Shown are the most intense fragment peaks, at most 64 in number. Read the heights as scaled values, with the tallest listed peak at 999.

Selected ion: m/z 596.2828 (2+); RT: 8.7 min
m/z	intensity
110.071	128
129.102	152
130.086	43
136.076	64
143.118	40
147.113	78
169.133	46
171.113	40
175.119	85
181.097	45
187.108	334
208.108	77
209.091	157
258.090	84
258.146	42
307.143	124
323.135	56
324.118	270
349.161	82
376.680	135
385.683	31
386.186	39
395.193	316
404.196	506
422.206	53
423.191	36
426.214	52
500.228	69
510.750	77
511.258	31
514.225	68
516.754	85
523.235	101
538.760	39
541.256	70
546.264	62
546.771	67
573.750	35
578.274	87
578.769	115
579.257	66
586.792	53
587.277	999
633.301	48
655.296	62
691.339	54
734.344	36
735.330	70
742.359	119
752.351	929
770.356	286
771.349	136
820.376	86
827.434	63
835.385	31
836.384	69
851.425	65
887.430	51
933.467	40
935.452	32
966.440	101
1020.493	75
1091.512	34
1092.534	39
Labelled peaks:
147.113 → y1 +K
307.143 → y2 +C(cam)
404.196 → y3 +P
541.256 → y4 +H
655.296 → y5 +N
752.351 → y6 +P
376.680 → y6++
851.425 → y7 +V
426.214 → y7++
966.440 → y8 +D
523.235 → b9++
129.102 → y1-H2O
130.086 → y1-NH3
386.186 → y3-H2O
735.330 → y6-NH3
208.108 → b2-H2O
209.091 → b2-NH3
323.135 → b3-H2O
324.118 → b3-NH3
422.206 → b4-H2O
423.191 → b4-NH3
633.301 → b6-H2O
770.356 → b7-H2O
771.349 → b7-NH3
385.683 → b7-H2O++
514.225 → b9-H2O++
587.277 → parent-H2O++
258.090 → int. PC(cam)
349.161 → int. PNH
110.071 → imm(H)
Best match: QPDVPNHPC(cam)K
ID confidence: confident
Not ruled out: none found
Modifications: carbamidomethylation on C9; Backbone bonds with an ion: 8 of 9; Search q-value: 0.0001; Protein: Prolow-density lipoprotein receptor-related protein 1 (Lrp1, Q91ZX7); Location: 3287-3296; Neutral mass: 1190.551 Da
Probable co-eluting peptide: VASLEESKGDR (2+, m/z 595.81): b2 171.113, y1 175.119, b3 258.146, y6 691.339, y7 820.376, y8 933.467, y9 1020.493

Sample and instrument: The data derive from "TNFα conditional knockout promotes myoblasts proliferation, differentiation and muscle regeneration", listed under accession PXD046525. The sample analysed here came from Mus musculus. The sample: material: primary myoblasts; genotype: floxed control (Tnf flox); time: 2 days differentiation; extract: cytoplasmic protein fraction. enzyme=trypsin. Run on Orbitrap Exploris 480, fragmented with HCD.